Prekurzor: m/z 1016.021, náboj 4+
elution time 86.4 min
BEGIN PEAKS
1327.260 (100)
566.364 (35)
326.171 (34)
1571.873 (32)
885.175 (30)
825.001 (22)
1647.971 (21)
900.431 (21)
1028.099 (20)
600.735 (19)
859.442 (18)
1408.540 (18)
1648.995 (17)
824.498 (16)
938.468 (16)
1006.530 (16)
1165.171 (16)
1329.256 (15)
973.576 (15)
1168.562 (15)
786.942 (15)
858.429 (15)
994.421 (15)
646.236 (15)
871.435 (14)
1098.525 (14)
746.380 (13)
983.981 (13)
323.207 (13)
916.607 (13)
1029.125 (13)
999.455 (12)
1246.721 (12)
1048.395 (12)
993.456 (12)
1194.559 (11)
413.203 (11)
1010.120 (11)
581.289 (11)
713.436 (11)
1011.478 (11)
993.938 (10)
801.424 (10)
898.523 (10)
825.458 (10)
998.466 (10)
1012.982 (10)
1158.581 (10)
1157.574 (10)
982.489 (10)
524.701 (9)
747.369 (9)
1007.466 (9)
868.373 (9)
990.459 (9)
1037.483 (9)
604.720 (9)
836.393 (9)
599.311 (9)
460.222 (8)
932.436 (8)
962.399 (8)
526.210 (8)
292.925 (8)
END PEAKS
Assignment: D(cam)C(cam)GC(cam)KPC(cam)IC(cam)TVPEVSSVFIFPPKPKDVLTITLTPK
Reliability: doubtful, 20%
Lower-ranked matches: DC(cam)GC(cam)K(cam)PC(cam)IC(cam)TVPEVSSVFIFPPKPKDVLTITLTPK (doubtful, 10%)
The doubt is over which residue is modified.
Fragment annotation (top candidate):
323.207  internal-PPK
326.171  internal-VPE
413.203  internal-PEVS
524.701  b8 2+
604.720  b9 2+
646.236  b10-H2O 2+
824.498  y15 2+
825.001  y15 2+ isotope
885.175  y24 3+
1028.099  y18 2+
1048.395  b8
1327.260  y24 2+
1408.540  b11

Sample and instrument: organism=Mus musculus. Astrocyte polyribosome-associated proteins were identified by translating ribosome affinity purification (anti-GFP pull-down) from brains of BacTRAP mice expressing eGFP-tagged ribosomal protein L10a in astrocytes (Aldh1l1 promoter). Wild-type mouse brains processed the same way serve as negative controls; five biological replicates per genotype. Digestion: trypsin. How were the spectra acquired? On Q Exactive HF, using HCD.